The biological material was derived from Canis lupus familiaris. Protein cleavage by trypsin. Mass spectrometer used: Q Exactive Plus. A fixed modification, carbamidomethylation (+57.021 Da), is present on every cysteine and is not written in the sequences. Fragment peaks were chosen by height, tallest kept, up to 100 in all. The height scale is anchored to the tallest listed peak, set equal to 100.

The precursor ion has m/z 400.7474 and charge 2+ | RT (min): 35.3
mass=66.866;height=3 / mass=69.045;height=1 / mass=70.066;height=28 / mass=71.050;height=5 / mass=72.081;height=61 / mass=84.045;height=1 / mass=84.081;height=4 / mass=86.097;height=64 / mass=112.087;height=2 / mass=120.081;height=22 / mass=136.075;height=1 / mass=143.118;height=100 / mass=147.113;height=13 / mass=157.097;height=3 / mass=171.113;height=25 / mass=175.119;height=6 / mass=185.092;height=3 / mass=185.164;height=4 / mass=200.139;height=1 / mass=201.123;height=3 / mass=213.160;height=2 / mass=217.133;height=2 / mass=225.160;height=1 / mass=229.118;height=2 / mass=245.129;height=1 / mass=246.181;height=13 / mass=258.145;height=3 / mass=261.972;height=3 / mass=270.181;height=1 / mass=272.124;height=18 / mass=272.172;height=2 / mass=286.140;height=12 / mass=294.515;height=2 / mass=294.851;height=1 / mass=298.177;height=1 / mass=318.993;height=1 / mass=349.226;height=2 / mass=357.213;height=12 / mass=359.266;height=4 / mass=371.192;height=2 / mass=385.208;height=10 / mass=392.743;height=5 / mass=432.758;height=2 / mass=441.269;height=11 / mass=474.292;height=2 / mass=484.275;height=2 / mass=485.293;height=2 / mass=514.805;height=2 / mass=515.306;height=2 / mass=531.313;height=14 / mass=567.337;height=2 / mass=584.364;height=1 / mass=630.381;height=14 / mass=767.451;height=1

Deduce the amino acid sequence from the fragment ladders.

Charge 2+ and m/z 400.7474 put the neutral mass of the precursor at 799.480 Da.

In the y series, reading runs from the C-terminus and begins at water plus a proton (19.018):
y1 147.113: +128.095 = K
y2 246.181: +99.068 = V
y3 359.266: +113.085 = L/I
y4 474.292: +115.026 = D
y5 531.313: +57.021 = G
y6 630.381: +99.068 = V
Subtracting the last y ion from MH+: 170.11 = tentatively A + V, or G + L/I, order unknown

b-ion series, N-terminus onward, starting at 1.007 (a proton):
b2 171.113: +170.106 = tentatively A + V, or G + L/I, order unknown
b3 270.181: +99.068 = V

The steps fix <gap 170.106>VGDLVK, where a mass stands for residues that they leave open. L = Leu or Ile.

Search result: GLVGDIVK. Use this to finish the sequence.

- GL: calculated 170.106, observed 170.106
The peptide's calculated mass is 799.480 Da.

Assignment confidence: near certain, 98%
Peak labels: 72.081 immonium V, 84.081 immonium K-NH3, 86.097 immonium L/I, 143.118 a2, 147.113 y1, 157.097 internal VG, 171.113 b2, 185.164 internal LV-CO, 201.123 internal DI-CO, 213.160 internal LV, 229.118 internal DI, 246.181 y2, 270.181 b3, 272.124 internal VGD, 286.140 internal GDI, 359.266 y3, 385.208 internal LVGD, 474.292 y4, 531.313 y5, 630.381 y6